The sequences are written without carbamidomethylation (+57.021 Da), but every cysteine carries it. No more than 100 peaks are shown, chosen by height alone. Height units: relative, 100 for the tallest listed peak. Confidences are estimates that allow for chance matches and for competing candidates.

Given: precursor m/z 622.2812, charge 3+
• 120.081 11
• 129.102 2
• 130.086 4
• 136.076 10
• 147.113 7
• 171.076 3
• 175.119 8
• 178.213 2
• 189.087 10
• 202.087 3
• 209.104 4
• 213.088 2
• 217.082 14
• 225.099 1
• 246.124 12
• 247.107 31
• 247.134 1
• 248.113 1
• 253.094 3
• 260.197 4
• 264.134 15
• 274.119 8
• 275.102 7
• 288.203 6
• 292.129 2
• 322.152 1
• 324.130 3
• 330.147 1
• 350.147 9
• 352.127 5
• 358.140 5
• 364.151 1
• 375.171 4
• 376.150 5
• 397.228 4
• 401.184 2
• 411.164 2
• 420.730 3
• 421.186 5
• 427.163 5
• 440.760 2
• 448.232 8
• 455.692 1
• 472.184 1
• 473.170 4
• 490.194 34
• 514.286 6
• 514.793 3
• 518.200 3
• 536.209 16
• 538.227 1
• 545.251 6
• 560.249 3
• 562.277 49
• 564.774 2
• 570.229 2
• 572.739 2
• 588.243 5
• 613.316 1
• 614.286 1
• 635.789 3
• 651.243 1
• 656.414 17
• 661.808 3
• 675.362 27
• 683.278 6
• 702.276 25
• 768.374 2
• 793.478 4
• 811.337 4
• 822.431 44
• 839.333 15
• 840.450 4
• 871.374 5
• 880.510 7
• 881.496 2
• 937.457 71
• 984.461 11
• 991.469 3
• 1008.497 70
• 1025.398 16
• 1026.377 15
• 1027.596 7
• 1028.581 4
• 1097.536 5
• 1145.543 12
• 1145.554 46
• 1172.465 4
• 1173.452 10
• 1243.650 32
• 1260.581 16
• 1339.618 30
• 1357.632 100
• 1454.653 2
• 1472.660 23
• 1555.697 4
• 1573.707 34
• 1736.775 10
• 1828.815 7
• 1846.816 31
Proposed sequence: QYTDPDHADFLNCIR - 0.99
Formula: C80H117N23O27S
Theoretical neutral mass: 1863.8210 Da
Mass error: +0.4 ppm
Explained intensity: 73%
Bonds covered: 14 of 14
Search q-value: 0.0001
Protein: NSFL1 cofactor p47 (LOC113495987, A0A7E5VRP3)
Position in protein: 215-229
Species: Trichoplusia ni
Measured neutral mass: 1863.822 Da
Residues whose order the peaks leave open: none
Identified fragments: {"120.081": "Imm-F", "136.076": "Imm-Y", "175.119": "y1", "189.087": "int(TD-CO)", "209.104": "int(HA)", "213.088": "int(DP)", "217.082": "int(TD)", "225.099": "int(DH-CO)", "253.094": "int(DH)", "264.134": "a2", "274.119": "b2-H2O", "275.102": "b2-NH3", "288.203": "y2", "292.129": "b2", "324.130": "int(DHA)", "350.147": "int(PDH)", "375.171": "b3-H2O", "376.150": "b3-NH3", "421.186": "int(PDHA)", "448.232": "y3", "455.692": "b8-H2O++", "490.194": "b4-H2O", "536.209": "int(PDHAD)", "545.251": "y4-NH3", "562.277": "y4", "675.362": "y5", "683.278": "int(PDHADF)", "702.276": "b6-H2O", "822.431": "y6", "839.333": "b7-H2O", "937.457": "y7", "991.469": "y8-NH3", "1008.497": "y8", "1025.398": "b9-H2O", "1026.377": "b9-NH3", "1145.554": "y9", "1172.465": "b10-H2O", "1173.452": "b10-NH3", "1260.581": "y10", "1339.618": "y11-H2O", "1357.632": "y11", "1454.653": "y12-H2O", "1472.660": "y12", "1555.697": "y13-H2O", "1573.707": "y13", "1736.775": "y14"}

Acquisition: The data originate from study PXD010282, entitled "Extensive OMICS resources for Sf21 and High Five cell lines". The study's record names Spodoptera frugiperda and Trichoplusia ni. Recorded for this sample: strain: High Five; material: cells; extract: tryptic peptides, high pH reversed-phase prefractionated; method: MaxQuant Andromeda peak list, HCD FTMS. The protease used was trypsin. Processing: isotope clusters collapsed and converted to charge 1; other peaks left as measured.